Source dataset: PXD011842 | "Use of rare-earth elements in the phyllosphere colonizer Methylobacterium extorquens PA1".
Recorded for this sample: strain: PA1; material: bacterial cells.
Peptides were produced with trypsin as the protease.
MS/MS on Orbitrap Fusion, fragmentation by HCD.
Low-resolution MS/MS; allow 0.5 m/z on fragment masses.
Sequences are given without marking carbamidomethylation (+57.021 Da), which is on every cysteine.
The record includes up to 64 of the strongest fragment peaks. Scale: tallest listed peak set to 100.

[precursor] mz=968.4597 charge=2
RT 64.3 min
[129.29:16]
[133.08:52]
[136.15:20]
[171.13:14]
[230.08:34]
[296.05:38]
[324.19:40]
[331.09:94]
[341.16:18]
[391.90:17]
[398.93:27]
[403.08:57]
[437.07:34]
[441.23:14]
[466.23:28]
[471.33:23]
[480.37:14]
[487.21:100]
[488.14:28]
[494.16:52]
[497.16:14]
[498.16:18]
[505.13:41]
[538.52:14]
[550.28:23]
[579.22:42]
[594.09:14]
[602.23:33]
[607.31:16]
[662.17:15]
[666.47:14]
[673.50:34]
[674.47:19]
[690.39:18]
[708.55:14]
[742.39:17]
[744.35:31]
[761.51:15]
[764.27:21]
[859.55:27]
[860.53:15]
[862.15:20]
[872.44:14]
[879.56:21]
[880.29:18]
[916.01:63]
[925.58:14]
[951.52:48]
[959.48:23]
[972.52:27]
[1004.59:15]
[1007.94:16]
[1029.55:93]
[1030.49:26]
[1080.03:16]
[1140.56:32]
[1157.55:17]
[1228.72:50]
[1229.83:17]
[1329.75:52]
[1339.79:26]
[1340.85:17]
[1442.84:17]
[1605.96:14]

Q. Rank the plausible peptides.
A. GICYLTAQGLDAADGPEGK [confident]

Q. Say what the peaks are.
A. 129.29 y1-H2O, 136.15 imm Y, 171.13 b2, 331.09 b3, 466.23 a4, 487.21 y5, 488.14 y5 isotope, 494.16 b4, 579.22 y12++, 602.23 y6, 607.31 b5, 673.50 y7, 674.47 y7 isotope, 690.39 b6-H2O, 708.55 b6, 744.35 y8, 761.51 b7-H2O, 859.55 y9, 860.53 y9 isotope, 879.56 a8, 959.48 precursor-H2O++, 972.52 y10, 1029.55 y11, 1030.49 y11 isotope, 1157.55 y12, 1228.72 y13, 1229.83 y13 isotope, 1329.75 y14, 1442.84 y15, 1605.96 y16

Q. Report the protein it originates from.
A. 3-methylmercaptopropionyl-CoA dehydrogenase (KEC54_23040, A0AAX3WFE2), residues 353 to 371.

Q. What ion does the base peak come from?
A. m/z 487.21 corresponds to y5, i.e. the last 5 residues (GPEGK), charge 1+.

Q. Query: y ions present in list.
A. y5, y6, y7, y8, y9, y10, y11, y12, y13, y14, y15 and y16.